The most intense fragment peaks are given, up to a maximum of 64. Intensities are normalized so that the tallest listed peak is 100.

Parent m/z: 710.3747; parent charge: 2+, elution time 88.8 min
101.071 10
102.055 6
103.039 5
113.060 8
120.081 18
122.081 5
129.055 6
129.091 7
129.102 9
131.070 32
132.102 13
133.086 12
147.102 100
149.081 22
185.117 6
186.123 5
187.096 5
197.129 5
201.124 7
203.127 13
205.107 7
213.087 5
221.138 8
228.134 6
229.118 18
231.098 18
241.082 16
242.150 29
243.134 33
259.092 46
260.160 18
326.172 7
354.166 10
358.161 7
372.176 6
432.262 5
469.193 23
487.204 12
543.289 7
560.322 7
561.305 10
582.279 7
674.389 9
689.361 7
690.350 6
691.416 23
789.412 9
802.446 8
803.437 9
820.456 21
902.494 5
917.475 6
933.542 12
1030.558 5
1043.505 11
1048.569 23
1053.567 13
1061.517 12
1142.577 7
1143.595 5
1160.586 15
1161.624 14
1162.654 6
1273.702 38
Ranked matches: {"EEIDLEGKFVQL": "99%"}
Modified residues: none
Molecular formula: C64H102N14O22
Explained intensity: 54%
Bond coverage: 8 of 11
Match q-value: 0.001
From protein: Lamin-B2 (LMNB2, Q03252)
Location: 477-488
Organism: Homo sapiens
Labelled peaks: 101.071 [Q immonium], 102.055 [a1], 120.081 [F immonium], 132.102 [y1], 186.123 [internal GK], 201.124 [internal ID-CO], 228.134 [internal VQ], 229.118 [internal ID], 231.098 [a2], 241.082 [b2-H2O], 242.150 [y2-H2O], 243.134 [y2-NH3], 259.092 [b2], 260.160 [y2], 354.166 [b3-H2O], 358.161 [internal EID], 372.176 [b3], 432.262 [internal GKFV], 469.193 [b4-H2O], 487.204 [b4], 582.279 [b5-H2O], 674.389 [y6-NH3], 691.416 [y6], 802.446 [y7-H2O], 803.437 [y7-NH3], 820.456 [y7], 933.542 [y8], 1030.558 [y9-H2O], 1043.505 [b9-H2O], 1048.569 [y9], 1061.517 [b9], 1142.577 [b10-H2O], 1160.586 [b10]

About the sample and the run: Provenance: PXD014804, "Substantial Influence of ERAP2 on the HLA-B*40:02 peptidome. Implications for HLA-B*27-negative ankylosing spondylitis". The sample was sourced from Homo sapiens. Conditions of this sample: strain: HMy2.C1R transfected with HLA-B*40:02; material: B lymphoblastoid cells; extract: HLA class I-bound peptides (W6/32 immunoaffinity, acid elution). Digestion protocol: none (no protease). Fragmentation was carried out by HCD, with Q Exactive as the instrument.